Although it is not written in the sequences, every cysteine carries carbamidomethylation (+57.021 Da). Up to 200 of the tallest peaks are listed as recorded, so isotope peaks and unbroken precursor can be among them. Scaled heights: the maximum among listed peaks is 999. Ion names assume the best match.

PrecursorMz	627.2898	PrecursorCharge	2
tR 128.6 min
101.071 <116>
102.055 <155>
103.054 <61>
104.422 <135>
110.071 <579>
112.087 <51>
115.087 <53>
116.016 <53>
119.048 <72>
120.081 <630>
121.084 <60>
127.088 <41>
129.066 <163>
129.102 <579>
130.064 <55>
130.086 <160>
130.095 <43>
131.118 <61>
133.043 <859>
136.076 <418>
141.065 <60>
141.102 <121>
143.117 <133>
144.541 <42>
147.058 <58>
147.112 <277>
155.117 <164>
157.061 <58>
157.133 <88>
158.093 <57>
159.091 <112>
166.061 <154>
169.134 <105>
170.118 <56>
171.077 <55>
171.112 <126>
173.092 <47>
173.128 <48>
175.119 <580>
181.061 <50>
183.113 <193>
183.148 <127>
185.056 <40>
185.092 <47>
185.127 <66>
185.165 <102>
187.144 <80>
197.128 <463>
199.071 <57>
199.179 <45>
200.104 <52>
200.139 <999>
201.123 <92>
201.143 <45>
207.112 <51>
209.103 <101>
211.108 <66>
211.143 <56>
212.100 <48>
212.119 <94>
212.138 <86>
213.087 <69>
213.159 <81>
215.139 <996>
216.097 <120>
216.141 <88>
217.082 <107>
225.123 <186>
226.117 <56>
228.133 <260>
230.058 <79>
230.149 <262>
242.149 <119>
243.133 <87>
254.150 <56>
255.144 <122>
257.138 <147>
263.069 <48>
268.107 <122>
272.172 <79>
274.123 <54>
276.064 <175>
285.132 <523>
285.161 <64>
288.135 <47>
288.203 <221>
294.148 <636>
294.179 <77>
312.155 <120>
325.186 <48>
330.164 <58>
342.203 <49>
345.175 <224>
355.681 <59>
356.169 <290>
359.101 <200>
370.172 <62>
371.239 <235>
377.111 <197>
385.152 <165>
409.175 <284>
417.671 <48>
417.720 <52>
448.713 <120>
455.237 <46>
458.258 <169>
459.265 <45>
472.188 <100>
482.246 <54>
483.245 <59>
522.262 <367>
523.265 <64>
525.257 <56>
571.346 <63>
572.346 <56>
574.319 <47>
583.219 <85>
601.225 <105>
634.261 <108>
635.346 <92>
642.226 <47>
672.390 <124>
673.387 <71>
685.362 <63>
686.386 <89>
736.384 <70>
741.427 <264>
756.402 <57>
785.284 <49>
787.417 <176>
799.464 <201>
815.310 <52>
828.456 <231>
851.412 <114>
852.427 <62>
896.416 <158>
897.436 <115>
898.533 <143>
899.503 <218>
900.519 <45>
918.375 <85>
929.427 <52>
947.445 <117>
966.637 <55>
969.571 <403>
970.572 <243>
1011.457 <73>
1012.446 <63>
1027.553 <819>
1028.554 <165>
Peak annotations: y1 +K = 147.11, y2 +M[Oxidation] = 294.15, y3 +D = 409.18, y4 +L = 522.26, y5 +I = 635.35, y6 +T = 736.38, y7 +D = 851.41, y8 +C = 1011.46, b2 +EL = 243.13, y1-H2O = 129.10, y1-NH3 = 130.09, y2-CH4SO = 230.15, y3-CH4SO = 345.18, y4-CH4SO = 458.26, y5-CH4SO = 571.35, y6-CH4SO = 672.39, y7-CH4SO = 787.42, y8-CH4SO = 947.45, b2-H2O = 225.12, b3-H2O = 385.15, b5-H2O = 601.23, a1 = 102.06, a2 = 215.14, C(cam) immonium = 133.04, a2 M+1 = 216.14, y4-CH4SO M+1 = 459.27, y4 M+1 = 523.27
Plausible peptides:
  ELCDTILDM[Oxidation]K [almost certain]
Elemental formula: C51H88N12O20S2; Theoretical neutral mass: 1252.5679 Da; Matched intensity: 29%; Cleavages seen: 8 of 9; Protein: 3-beta hydroxysteroid dehydrogenase/isomerase family protein (L490_4978, A0ABR4RIZ2); Protein positions: 256-265; Organism: Bordetella bronchiseptica; Residues whose order the peaks leave open: E1-L2
Likely also present: FHAVILSDVPR (2+), giving y1 = 175.12, y2 = 272.17, b2 = 285.13, b3 = 356.17, y3 = 371.24, b4 = 455.24, y6 = 686.39, y7 = 799.46, y8 = 898.53, y9 = 969.57

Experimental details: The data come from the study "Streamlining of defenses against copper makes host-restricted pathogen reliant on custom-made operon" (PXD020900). Sample species: Bordetella bronchiseptica. The sample: material: cells; medium: Stainer-Scholte medium. Proteins were cut into peptides with trypsin. These spectra were measured on Q Exactive.